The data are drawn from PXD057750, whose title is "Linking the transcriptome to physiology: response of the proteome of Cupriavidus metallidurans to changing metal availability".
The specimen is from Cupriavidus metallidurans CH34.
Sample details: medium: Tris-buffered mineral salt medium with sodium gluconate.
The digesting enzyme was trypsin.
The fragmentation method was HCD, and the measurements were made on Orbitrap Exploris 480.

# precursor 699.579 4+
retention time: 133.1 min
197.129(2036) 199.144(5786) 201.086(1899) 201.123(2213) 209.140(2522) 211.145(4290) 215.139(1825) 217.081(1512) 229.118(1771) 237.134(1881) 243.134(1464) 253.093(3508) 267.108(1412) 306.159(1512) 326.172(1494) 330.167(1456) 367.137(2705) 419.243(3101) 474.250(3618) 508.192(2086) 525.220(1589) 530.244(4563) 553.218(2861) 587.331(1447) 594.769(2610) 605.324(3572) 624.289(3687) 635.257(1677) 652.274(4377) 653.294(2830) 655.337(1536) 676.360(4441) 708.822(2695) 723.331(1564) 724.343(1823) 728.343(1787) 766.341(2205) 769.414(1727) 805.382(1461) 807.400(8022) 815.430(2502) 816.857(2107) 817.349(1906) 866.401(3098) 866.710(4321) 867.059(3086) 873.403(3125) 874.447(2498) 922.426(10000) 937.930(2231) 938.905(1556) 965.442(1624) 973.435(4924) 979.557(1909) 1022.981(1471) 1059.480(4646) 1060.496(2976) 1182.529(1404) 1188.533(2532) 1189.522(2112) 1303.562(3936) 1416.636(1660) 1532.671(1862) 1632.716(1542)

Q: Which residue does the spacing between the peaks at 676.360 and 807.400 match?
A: For a gap of 131.040, the match is methionine (M), with residue mass 131.040.

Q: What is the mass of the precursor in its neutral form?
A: 2794.287 Da [(m/z − 1.00728) × 4].

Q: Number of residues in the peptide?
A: Residues: 23.

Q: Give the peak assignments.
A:
* 922.426 = y7
* 807.400 = y6
* 199.144 = b2
* 973.435 = y16++
* 1059.480 = y8
* 530.244 = y8++
* 676.360 = y5
* 652.274 = y10++
* 1303.562 = y10
* 605.324 = y4
* 253.093 = internal DH
* 873.403 = y14++
* 419.243 = y3
* 866.401 = y21+++
* 553.218 = internal WNDH
* 367.137 = internal NDH
* 708.822 = y11++
* 594.769 = y9++
* 1188.533 = y9
* 209.140 = internal HV-CO
* 937.930 = y15++
* 201.123 = internal DL-CO
* 766.341 = y12++
* 816.857 = y13++
* 197.129 = internal LT-H2O
* 201.086 = internal AE
* 237.134 = internal HV
* 215.139 = internal LT
* 229.118 = internal DL
* 1416.636 = y11
* 1632.716 = y13
* 217.081 = internal TD
* 306.159 = y2
* 1022.981 = y17++
* 243.134 = internal EL
* 330.167 = y5-NH3++
* 267.108 = internal EH

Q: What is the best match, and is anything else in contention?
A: VVWNDHVAELTDLDEHDMAWLMR
Match probability: 99%

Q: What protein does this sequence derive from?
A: Histidine triad (HIT) protein (Rmet_0368, Q1LRH2), residues 40 to 62.

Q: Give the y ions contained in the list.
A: y2, y3, y4, y5, y6, y7, y8, y9, y10, y11, y12, y13, y14, y15, y16, y17 and y21.

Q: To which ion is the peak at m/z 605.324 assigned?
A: At m/z 605.324 the ion is y4, which denotes the last 4 residues (WLMR), charge 1+.